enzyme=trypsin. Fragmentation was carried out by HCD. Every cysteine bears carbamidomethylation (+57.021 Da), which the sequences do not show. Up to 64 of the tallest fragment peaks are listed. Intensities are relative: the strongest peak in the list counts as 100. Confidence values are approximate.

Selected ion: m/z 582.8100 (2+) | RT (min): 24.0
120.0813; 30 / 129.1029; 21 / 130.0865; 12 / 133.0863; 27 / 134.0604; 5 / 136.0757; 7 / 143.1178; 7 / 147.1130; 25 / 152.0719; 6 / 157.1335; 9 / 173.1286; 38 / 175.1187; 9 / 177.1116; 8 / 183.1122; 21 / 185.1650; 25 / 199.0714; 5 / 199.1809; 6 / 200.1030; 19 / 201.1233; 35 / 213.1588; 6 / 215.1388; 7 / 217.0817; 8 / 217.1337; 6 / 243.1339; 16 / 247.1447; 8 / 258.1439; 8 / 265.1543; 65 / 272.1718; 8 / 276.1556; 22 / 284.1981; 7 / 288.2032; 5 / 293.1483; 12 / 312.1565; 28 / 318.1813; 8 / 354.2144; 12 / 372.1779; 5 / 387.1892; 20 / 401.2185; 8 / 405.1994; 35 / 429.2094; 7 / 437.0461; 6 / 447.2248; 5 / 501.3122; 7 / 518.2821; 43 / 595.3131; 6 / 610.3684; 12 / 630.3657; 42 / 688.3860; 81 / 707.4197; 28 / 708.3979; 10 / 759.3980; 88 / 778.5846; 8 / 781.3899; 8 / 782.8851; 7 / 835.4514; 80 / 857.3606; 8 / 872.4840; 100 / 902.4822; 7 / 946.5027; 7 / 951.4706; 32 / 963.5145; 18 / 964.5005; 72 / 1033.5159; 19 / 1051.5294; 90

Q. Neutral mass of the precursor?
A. It is 1163.605 Da, since (m/z − 1.00728) × 2 gives that value.

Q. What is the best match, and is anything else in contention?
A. LSEFGLIQ[+0.9840]EK
Probability: 99%

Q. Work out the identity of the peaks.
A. y9 1051.5294, y6 688.3860, y7 835.4514, y8 964.5005, y4 518.2821, a2 173.1286, b2 201.1233, y3 405.1994, imm(F) 120.0813, b3-H2O 312.1565, y1 147.1130, y2 276.1556, y1-H2O 129.1029, b2-H2O 183.1122, y3-H2O 387.1892, y9-H2O 1033.5159, int IQ[+0.9840] 243.1339, y1-NH3 130.0865, int SE 217.0817, int FGL 318.1813, y2-H2O 258.1439, int IQ[+0.9840]-CO 215.1388, int GLI 284.1981, int SE-H2O 199.0714, int EFGL 447.2248, int IQ[+0.9840]E 372.1779